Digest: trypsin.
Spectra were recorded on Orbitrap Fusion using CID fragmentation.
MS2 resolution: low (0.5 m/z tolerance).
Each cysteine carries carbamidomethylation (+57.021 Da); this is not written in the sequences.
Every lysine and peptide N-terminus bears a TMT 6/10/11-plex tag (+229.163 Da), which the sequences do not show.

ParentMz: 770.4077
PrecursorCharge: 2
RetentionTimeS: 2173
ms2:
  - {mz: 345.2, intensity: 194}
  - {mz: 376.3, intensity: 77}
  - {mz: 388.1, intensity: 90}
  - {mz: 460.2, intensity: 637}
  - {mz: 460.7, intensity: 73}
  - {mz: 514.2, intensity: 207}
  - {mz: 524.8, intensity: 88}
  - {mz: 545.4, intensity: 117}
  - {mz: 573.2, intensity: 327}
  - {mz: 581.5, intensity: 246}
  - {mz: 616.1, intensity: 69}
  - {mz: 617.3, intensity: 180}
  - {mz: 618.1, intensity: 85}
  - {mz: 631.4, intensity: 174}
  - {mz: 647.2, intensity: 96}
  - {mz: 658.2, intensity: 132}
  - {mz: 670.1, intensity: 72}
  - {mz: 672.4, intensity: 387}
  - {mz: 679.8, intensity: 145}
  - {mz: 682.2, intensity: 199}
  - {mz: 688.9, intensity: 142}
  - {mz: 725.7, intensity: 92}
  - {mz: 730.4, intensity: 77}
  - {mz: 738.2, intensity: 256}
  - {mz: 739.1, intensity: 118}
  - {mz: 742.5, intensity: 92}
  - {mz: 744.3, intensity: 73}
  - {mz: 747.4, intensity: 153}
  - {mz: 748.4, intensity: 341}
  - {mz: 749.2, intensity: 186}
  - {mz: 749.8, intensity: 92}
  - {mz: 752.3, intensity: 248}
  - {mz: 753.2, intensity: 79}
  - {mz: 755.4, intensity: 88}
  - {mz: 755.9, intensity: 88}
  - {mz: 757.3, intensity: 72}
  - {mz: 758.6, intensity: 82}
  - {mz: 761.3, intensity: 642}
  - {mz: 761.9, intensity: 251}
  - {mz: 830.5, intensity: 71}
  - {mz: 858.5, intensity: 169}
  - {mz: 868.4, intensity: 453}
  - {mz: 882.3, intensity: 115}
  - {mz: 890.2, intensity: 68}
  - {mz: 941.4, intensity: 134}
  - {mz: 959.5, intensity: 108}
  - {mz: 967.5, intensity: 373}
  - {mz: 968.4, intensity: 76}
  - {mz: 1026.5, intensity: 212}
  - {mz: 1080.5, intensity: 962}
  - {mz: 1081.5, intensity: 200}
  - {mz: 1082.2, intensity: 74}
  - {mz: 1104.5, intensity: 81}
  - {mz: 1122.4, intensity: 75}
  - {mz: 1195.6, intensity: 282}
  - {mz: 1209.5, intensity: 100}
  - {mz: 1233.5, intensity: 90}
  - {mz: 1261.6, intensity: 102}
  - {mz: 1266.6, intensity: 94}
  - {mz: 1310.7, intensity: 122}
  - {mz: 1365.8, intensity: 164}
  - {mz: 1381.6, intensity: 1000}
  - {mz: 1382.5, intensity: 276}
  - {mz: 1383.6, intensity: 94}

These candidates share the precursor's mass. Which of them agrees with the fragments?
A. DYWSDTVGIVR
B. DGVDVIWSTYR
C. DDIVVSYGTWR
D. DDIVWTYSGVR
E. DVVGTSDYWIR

D
b and y ion matches: 4 for A, 4 for B, 11 for C, 16 for D and 5 for E.

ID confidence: high, 99%
Peak annotations: y5 at 581.5, y6 at 682.2, y7 at 868.4, y8 at 967.5, y9 at 1080.5, y10 at 1195.6, b1 at 345.2, b2 at 460.2, b3 at 573.2, b4 at 672.4, b5 at 858.5, b6 at 959.5, b7 at 1122.4, b8 at 1209.5, b9 at 1266.6, b10 at 1365.8, b6-H2O at 941.4, b7-H2O at 1104.5, a3 at 545.4, a5 at 830.5, precursor-H2O^2 at 761.3, y8 M+1 at 968.4, y9 M+1 at 1081.5